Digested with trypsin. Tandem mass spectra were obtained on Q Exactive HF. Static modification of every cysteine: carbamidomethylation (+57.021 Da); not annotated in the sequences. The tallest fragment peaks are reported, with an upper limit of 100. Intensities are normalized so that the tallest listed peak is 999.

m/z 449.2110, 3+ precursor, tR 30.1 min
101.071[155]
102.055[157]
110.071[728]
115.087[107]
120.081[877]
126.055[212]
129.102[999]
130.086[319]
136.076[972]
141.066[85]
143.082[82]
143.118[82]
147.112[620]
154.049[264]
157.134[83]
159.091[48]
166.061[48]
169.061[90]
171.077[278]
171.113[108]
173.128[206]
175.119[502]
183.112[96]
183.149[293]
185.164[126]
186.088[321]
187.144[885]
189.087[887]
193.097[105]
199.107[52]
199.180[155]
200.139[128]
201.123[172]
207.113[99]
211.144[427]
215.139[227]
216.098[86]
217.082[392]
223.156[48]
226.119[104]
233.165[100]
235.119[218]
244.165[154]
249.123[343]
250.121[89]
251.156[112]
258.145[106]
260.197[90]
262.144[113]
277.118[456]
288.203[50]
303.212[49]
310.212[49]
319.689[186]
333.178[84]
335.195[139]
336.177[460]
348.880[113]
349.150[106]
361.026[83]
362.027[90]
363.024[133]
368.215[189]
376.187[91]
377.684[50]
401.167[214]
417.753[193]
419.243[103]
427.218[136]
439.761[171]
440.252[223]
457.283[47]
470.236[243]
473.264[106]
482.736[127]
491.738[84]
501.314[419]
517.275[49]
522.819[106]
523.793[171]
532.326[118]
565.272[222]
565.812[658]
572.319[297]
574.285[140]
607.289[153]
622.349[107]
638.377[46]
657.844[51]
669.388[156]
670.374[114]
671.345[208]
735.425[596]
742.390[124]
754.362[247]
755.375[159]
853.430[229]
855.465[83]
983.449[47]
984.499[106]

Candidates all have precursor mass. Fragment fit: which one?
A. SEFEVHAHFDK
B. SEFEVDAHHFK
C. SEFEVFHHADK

Answer: C (SEFEVFHHADK).

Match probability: 99%
Peak annotations:
imm E: 102.055
imm H: 110.071
imm F: 120.081
y1-H2O: 129.102
y1-NH3: 130.086
y1: 147.112
a2: 189.087
b2: 217.082
y2: 262.144
y3: 333.178
int. FEV: 376.187
y6²⁺: 377.684
y7²⁺: 427.218
y4: 470.236
y8-H2O²⁺: 482.736
y8²⁺: 491.738
y9²⁺: 565.272
y5: 607.289
y6: 754.362
y7: 853.430